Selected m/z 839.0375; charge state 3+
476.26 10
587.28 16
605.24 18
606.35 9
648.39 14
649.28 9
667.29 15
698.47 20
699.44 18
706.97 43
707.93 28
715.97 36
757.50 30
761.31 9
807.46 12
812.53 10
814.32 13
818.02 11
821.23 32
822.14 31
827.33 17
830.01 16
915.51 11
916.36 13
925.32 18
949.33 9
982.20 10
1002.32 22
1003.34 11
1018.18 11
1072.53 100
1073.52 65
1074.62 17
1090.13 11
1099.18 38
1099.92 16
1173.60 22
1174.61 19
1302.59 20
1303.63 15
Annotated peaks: 667.29 is y7, 814.32 is y8, 915.51 is y9, 1002.32 is y10, 757.50 is b13++, 925.32 is b16++, 982.20 is b18++, 1099.18 is b20++, 1090.13 is b20-H2O++, 761.31 is a7, 1003.34 is y10 iso1
Top hit: DNTDDNNHVLYIVSTM(+15.99)GGAYN(+0.98)GK, 75%

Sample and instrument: Digest: trypsin. For these measurements the instrument was LTQ Orbitrap Velos and fragmentation was done by CID. Fragment masses are of low resolution, good to about 0.5 m/z.